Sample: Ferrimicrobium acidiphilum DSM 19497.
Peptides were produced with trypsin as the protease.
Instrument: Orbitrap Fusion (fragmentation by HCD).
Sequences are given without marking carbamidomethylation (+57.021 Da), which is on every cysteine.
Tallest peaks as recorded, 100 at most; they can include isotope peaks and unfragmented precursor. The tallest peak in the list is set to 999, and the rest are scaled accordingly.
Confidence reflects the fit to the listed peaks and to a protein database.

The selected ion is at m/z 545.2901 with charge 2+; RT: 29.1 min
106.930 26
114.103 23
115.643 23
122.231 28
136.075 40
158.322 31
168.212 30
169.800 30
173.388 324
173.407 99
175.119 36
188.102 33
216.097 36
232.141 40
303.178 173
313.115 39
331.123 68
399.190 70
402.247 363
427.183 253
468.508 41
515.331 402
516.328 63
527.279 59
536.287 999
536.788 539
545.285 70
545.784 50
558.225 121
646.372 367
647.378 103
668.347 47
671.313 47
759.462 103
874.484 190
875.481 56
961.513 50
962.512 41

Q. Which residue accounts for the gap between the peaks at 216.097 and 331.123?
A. For a gap of 115.026, the match is aspartate (D), with residue mass 115.027.

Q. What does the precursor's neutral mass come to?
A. 1088.566 Da, where the mass equals 2 times (m/z − 1.00728).

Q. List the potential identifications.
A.
1) QSDLMIVAGR, 0.99

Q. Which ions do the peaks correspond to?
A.
* 175.119 = y1
* 188.102 = a2
* 216.097 = b2
* 232.141 = y2
* 303.178 = y3
* 313.115 = b3-18
* 331.123 = b3
* 402.247 = y4
* 427.183 = b4-17
* 515.331 = y5
* 536.287 = parent-18(2+)
* 536.788 = parent-18(2+) isotope
* 558.225 = b5-17
* 646.372 = y6
* 647.378 = y6 isotope
* 671.313 = b6-17
* 759.462 = y7
* 874.484 = y8
* 875.481 = y8 isotope
* 961.513 = y9
* 962.512 = y9 isotope

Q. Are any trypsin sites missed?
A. Count: 0.

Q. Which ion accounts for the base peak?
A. m/z 536.287 represents parent-18(2+), namely the whole peptide after loss of water.

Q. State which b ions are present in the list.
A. b2 and b3.

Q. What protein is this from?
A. NADH-quinone oxidoreductase subunit B (nqo6, A0A0D8FYQ3), residues 65 to 74.